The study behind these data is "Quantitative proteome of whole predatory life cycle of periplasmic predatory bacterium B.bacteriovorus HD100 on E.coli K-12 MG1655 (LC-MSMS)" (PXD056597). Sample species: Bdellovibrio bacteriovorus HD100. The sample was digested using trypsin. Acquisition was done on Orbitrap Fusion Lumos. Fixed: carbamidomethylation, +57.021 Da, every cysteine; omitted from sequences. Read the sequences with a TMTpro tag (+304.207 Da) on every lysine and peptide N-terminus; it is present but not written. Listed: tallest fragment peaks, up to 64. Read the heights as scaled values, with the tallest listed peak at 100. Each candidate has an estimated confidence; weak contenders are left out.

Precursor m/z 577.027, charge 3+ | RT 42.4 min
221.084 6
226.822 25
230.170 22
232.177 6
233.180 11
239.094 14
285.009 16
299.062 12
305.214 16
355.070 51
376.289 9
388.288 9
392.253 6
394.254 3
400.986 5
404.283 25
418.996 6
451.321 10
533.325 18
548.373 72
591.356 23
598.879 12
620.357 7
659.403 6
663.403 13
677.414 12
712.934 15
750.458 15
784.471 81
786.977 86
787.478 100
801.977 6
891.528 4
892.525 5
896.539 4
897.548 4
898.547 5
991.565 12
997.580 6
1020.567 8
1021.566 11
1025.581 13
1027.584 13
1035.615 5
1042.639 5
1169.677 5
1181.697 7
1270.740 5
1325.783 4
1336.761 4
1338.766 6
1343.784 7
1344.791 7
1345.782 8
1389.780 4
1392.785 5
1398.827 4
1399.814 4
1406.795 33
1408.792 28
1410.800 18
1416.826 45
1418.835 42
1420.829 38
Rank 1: VESKEPK (0.99)
Elemental formula: C59[13C]21H136N12[15N]6O22
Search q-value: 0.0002
From protein: A rare lipoprotein A (rlpA, Q6MI39)
Organism: Bdellovibrio bacteriovorus
Measured neutral mass: 1728.059 Da
Residues the ladder does not order: none
Peaks accounted for: intact tag (305.21) | a1 (376.29) | b1 (404.28) | y1 (451.32) | b2 (533.33) | y2 (548.37) | b5 2+ (591.36) | y5 2+ (598.88) | b3 (620.36) | y3-H2O (659.40) | y6 2+ (663.40) | y3 (677.41) | b5 (1181.70) | y6 (1325.78)